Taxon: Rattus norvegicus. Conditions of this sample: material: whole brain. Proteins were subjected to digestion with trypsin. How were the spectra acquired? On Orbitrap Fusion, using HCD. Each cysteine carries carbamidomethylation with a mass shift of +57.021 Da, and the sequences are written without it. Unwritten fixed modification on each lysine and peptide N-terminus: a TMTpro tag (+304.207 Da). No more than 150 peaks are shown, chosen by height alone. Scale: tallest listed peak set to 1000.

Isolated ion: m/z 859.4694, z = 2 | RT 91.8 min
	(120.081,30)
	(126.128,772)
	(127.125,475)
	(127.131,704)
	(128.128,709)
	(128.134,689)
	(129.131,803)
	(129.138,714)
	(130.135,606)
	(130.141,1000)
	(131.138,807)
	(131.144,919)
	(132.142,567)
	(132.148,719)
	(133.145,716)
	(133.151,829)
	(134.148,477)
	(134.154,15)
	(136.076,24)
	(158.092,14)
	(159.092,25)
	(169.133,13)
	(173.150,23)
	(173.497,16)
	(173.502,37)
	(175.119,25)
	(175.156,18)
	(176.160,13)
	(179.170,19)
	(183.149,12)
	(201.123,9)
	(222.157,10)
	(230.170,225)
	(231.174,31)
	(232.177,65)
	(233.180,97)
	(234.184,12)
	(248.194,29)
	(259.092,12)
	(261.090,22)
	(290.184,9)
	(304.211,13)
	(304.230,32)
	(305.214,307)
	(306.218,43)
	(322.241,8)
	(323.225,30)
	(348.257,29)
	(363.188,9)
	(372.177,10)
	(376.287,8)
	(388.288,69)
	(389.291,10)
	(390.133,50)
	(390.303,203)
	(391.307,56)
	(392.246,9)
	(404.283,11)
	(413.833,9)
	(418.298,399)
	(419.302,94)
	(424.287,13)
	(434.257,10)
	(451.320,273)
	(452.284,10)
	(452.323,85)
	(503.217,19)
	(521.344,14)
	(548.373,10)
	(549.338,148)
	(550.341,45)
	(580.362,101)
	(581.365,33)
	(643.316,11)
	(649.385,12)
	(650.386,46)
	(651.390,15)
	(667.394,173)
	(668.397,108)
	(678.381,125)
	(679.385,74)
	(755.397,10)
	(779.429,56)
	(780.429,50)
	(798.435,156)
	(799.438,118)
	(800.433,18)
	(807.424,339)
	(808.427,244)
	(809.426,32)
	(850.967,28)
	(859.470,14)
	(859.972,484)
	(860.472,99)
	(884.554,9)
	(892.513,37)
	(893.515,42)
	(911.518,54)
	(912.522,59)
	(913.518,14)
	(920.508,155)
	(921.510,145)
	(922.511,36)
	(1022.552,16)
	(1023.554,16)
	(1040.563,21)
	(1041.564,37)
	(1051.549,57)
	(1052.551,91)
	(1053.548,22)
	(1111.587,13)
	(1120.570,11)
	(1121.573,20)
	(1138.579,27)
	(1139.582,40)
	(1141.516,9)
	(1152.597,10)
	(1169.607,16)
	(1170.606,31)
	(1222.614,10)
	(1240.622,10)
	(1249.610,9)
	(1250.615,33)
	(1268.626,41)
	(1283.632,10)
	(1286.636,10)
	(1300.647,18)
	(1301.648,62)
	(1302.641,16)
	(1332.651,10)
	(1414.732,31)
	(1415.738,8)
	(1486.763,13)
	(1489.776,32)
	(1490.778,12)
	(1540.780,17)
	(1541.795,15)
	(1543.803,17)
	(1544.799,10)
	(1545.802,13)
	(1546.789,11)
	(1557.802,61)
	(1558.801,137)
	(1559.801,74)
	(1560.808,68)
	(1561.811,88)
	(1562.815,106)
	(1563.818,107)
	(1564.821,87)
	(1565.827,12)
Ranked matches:
#1 LMEEIMSEK (99%)
Modified residues: only the fixed ones; Formula: C62[13C]14H130N12[15N]4O23S2; Share of listed intensity explained: 84%; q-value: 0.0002; From protein: Probable ATP-dependent RNA helicase DDX5 (Ddx5, A0A8I6G4Y3); Taxon: Rattus norvegicus; Precursor neutral mass: 1716.924 Da; Order not shown by the fragments: none
Interpreted peaks:
y1: 451.320
y2: 580.362
y3: 667.394
y4: 798.435
y5: 911.518
y6: 1040.563
y7: 1169.607
y8: 1300.647
b1: 418.298
b2: 549.338
b3: 678.381
b4: 807.424
b5: 920.508
b6: 1051.549
b7: 1138.579
y3-H2O: 649.385
y4-H2O: 780.429
y5-H2O: 893.515
y6-H2O: 1022.552
b7-H2O: 1120.570
b8-H2O: 1249.610
a1: 390.303
a2: 521.344
a3: 650.386
a4: 779.429
a5: 892.513
a6: 1023.554
precursor++: 859.470
internal-EE: 259.092
internal-ME: 261.090
internal-EEI: 372.177
internal-MEE: 390.133
internal-MEEI: 503.217
tag ion: 305.214
tag reporter: 126.128
tag reporter: 127.125
tag reporter: 127.131
tag reporter: 128.128
tag reporter: 128.134
tag reporter: 129.131
tag reporter: 129.138
tag reporter: 130.135
tag reporter: 130.141
tag reporter: 131.138
tag reporter: 131.144
tag reporter: 132.142
tag reporter: 132.148
tag reporter: 133.145
tag reporter: 133.151
tag reporter: 134.148
tag reporter: 134.154
tag ion M+1: 306.218
a1 M+1: 391.307
b1 M+1: 419.302
y1 M+1: 452.323
b2 M+1: 550.341
y2 M+1: 581.365
a3 M+1: 651.390
y3 M+1: 668.397
b3 M+1: 679.385
y4 M+1: 799.438
b4 M+1: 808.427
b4 M+2: 809.426
y5 M+1: 912.522
y5 M+2: 913.518
b5 M+1: 921.510
b5 M+2: 922.511